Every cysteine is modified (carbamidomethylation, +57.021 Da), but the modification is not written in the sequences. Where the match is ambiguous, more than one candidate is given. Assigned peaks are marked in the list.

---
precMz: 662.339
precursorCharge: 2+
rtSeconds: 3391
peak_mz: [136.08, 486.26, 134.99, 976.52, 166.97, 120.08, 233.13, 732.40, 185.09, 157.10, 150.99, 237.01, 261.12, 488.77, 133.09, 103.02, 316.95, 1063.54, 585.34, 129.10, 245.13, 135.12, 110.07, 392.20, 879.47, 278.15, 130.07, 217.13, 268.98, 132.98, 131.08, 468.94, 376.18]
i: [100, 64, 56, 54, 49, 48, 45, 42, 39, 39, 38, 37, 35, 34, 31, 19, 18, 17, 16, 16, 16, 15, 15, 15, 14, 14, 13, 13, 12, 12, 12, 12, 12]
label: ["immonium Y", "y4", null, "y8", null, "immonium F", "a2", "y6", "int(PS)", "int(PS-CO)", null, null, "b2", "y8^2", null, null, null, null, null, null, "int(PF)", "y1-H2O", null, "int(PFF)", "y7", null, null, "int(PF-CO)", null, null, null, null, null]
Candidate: YPSPFFVFGEK(+6) (very strong)
Explained intensity: 59%
Species: Mus musculus
Order not shown by the fragments: Y1-P2, F6-V7, F8-K11

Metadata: The sample material stems from Mus musculus. The sample: material: embryonic stem cells; silac mix: Tet1 FLAG IP (light) vs empty vector IP (heavy). Protein digestion was performed with trypsin. Fragmentation: HCD; instrument: LTQ Orbitrap Velos.